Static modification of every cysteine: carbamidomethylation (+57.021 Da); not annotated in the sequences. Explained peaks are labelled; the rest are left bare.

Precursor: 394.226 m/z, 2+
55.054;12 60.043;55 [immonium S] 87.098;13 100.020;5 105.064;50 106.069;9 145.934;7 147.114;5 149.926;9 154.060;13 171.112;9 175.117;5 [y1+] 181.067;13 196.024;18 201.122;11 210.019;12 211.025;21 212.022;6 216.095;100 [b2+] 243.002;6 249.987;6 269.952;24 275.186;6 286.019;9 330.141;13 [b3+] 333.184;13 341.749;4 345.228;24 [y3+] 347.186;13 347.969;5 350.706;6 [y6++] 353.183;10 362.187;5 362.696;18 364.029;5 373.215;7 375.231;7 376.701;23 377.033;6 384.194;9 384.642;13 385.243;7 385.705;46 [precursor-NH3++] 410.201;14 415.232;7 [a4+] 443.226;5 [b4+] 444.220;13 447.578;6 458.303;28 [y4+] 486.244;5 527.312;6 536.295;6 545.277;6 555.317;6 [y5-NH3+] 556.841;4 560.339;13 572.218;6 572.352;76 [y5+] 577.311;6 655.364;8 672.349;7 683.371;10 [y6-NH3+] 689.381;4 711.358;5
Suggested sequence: SQNLAVR - strong
Elemental formula: C32H58N12O11 | Calculated mass: 786.4348 Da | Explained intensity: 42% | Protein match: Expansin-like A1 (L484_014354, W9RTP1) | Precursor neutral mass: 786.437 Da

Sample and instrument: The material is from Morus alba. Conditions of this sample: material: suspension culture cells; extract: total protein, phenol extraction, tryptic digest. The peptides result from digestion with trypsin. Precursors were fragmented using CID; instrument: 6550 iFunnel Q-TOF LC/MS.